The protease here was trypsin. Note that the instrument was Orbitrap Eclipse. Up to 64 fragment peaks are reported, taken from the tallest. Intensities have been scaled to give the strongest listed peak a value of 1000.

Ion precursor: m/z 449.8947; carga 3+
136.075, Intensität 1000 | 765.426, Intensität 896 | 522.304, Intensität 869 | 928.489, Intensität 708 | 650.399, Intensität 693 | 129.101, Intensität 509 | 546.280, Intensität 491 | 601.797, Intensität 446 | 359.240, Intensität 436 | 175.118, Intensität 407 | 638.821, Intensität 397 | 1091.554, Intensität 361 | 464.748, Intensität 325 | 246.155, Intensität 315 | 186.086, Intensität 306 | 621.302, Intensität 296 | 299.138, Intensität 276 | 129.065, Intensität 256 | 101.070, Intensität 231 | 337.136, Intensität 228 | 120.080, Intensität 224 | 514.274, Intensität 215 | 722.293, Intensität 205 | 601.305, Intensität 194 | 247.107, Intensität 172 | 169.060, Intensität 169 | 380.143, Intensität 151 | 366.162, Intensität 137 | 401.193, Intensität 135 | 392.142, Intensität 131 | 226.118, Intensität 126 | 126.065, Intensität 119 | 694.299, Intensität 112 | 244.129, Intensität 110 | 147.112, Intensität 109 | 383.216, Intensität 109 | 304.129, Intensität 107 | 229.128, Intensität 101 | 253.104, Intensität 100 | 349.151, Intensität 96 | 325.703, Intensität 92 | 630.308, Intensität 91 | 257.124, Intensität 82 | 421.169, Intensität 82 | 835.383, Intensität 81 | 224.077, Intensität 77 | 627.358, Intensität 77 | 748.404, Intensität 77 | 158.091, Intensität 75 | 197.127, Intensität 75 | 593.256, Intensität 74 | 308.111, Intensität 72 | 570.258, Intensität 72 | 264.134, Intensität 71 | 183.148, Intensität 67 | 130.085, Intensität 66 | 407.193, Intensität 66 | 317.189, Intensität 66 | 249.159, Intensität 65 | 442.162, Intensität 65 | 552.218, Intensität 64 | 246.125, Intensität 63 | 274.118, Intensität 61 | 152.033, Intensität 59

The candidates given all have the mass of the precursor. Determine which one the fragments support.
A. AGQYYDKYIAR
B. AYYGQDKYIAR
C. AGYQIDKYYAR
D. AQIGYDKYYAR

Pick A, AGQYYDKYIAR. The counts of b and y ions that match are 15 for A, 9 for B, 6 for C and 3 for D.

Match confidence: confident, 99%
Peak annotations:
mz,ion
101.070,a2+
129.065,b2+
136.075,Imm-Y
158.091,y1-NH3+
175.118,y1+
186.086,int GQ
229.128,a3+
244.129,int DK
246.155,y2+
257.124,b3+
317.189,y5-NH3++
325.703,y5++
349.151,int GQY
359.240,y3+
383.216,y6++
407.193,int YDK
442.162,int YYD
464.748,y7++
522.304,y4+
546.280,y8++
570.258,int YYDK
601.305,y9-H2O++
601.797,y9-NH3++
630.308,y10-NH3++
638.821,y10++
650.399,y5+
748.404,y6-NH3+
765.426,y6+
928.489,y7+
1091.554,y8+